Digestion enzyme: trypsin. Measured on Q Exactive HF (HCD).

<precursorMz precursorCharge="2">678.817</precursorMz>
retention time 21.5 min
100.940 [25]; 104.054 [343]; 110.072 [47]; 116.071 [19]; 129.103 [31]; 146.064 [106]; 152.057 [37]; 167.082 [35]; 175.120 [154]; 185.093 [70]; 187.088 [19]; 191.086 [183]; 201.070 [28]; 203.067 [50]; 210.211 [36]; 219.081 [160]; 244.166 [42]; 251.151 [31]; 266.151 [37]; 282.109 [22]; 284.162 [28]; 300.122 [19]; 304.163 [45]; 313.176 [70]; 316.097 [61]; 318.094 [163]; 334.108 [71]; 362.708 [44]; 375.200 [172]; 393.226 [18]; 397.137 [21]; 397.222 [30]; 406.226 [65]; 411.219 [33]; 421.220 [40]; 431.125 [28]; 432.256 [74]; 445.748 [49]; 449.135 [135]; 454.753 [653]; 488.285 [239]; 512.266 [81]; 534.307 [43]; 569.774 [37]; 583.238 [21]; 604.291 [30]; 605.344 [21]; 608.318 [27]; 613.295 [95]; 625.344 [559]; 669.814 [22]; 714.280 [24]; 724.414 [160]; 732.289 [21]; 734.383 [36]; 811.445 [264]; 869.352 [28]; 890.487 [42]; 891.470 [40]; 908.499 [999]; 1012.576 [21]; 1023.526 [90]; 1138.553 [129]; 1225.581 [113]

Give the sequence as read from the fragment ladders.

At charge 2+, a precursor m/z of 678.817 gives a neutral mass of 1355.619 Da.

y series, C-terminal residue first, counted from water plus a proton (19.018):
y1 175.120: +156.102 = R
y2 304.163: +129.043 = E
y3 375.200: +71.037 = A
y4 488.285: +113.085 = L/I
y5 625.344: +137.059 = H
y6 724.414: +99.070 = V
y7 811.445: +87.031 = S
y8 908.499: +97.054 = P
y9 1023.526: +115.027 = D
y10 1138.553: +115.027 = D
y11 1225.581: +87.028 = S
Gap between the last y ion and the whole peptide (MH+): 131.05 = M

Take a proton (1.007) as the start and read the b series from the N-terminus:
b2 219.081: +218.074 = a gap that could be A + M(+15.99), or M + S
b3 334.108: +115.027 = D
b4 449.135: +115.027 = D
b ion 732.289: +283.154 = unidentified residues
b ion 869.352: +137.063 = H

It matches MSDDPSVHLAER, which is 1355.614 Da by calculation. Caveat: nothing in these steps tells L from I.

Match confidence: confident
Identified fragments: 175.120 -> y1, 304.163 -> y2, 375.200 -> y3, 488.285 -> y4, 625.344 -> y5, 724.414 -> y6, 362.708 -> y6^2, 811.445 -> y7, 406.226 -> y7^2, 908.499 -> y8, 454.753 -> y8^2, 1023.526 -> y9, 512.266 -> y9^2, 1138.553 -> y10, 569.774 -> y10^2, 1225.581 -> y11, 613.295 -> y11^2, 219.081 -> b2, 334.108 -> b3, 449.135 -> b4, 732.289 -> b7, 869.352 -> b8, 608.318 -> y5-17, 397.222 -> y7-18^2, 890.487 -> y8-18, 891.470 -> y8-17, 445.748 -> y8-18^2, 604.291 -> y11-18^2, 201.070 -> b2-18, 316.097 -> b3-18, 431.125 -> b4-18, 714.280 -> b7-18, 191.086 -> a2, 669.814 -> parent-18^2, 167.082 -> int(PS-18), 185.093 -> int(PS), 203.067 -> int(SD), 251.151 -> int(HL), 266.151 -> int(PSV-18), 282.109 -> int(DPS-18), 284.162 -> int(PSV), 300.122 -> int(DPS), 318.094 -> int(SDD), 421.220 -> int(PSVH), 534.307 -> int(PSVHL), 605.344 -> int(PSVHLA), 104.054 -> immonium M, 110.072 -> immonium H